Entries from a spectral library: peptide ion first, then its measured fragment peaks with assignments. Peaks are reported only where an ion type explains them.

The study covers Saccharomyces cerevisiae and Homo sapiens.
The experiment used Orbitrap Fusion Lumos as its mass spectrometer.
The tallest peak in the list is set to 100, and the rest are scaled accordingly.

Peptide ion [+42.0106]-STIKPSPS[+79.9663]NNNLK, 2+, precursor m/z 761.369
129.102[38] <y1-18>
130.086[4] <y1-17>
147.113[7] <y1>
213.087[20] <b2-18>
231.098[11] <b2>
242.187[8] <y2-18>
260.197[3] <y2>
316.187[19] <a3>
326.172[27] <b3-18>
344.182[21] <b3>
374.240[3] <y3>
488.284[3] <y4>
540.795[10] <y10-98(2+)>
582.786[3] <b11-98(2+)>
589.784[5] <y10(2+)>
602.327[4] <y5>
656.361[5] <b6>
712.381[76] <p-98(2+)>
768.399[20] <y7-98>
855.429[5] <y8-98>
866.377[6] <y7>
952.484[100] <y9-98>
953.402[3] <y8>
1032.448[8] <y9-18>
1050.462[30] <y9>
1080.577[11] <y10-98>
1178.548[3] <y10>
1179.564[3] <y10 13C>
Posterior probability: 0.85
Alternative assignments: [+42.0106]-STIKPS[+79.9663]PSNNNLK (prob. 0.10)

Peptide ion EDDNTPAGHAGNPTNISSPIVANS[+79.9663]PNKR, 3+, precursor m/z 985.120
175.118[16] <y1>
313.149[14] <int NTP>
483.232[12] <y8(2+)>
514.308[59] <y4>
539.311[37] <y10-98(2+)>
557.184[60] <b5-18>
575.194[39] <b5>
582.825[15] <y11-98(2+)>
583.327[19] <y5-98>
588.300[52] <y10(2+)>
631.815[16] <y11(2+)>
675.330[23] <y12(2+)>
680.280[12] <b14-18(2+)>
697.369[20] <y6-98>
737.302[14] <b15-18(2+)>
737.801[19] <b15-17(2+)>
746.307[26] <b15(2+)>
768.408[43] <y7-98>
793.842[18] <b16-18(2+)>
795.346[16] <y6>
802.847[17] <b16(2+)>
803.358[26] <b16(2+) 13C>
837.355[12] <b17-18(2+)>
866.386[58] <y7>
867.477[23] <y8-98>
881.371[12] <b18-17(2+)>
937.358[13] <b9>
952.455[40] <p-98(3+)>
965.454[34] <y8>
979.111[19] <p-18(3+)>
1077.613[74] <y10-98>
1141.090[45] <y23-98(2+)>
1161.453[35] <b12-18>
1164.646[21] <y11-98>
1175.589[100] <y10>
1179.465[53] <b12>
1190.081[37] <y23(2+)>
1251.676[46] <y12-98>
1262.615[22] <y11>
1349.650[74] <y12>
1377.560[13] <b14>
1473.602[13] <b15-18>
1491.604[23] <b15>
1604.686[21] <b16>
1691.719[13] <b17>
1760.747[17] <b18-18>
1778.757[27] <b18>
Posterior probability: 0.99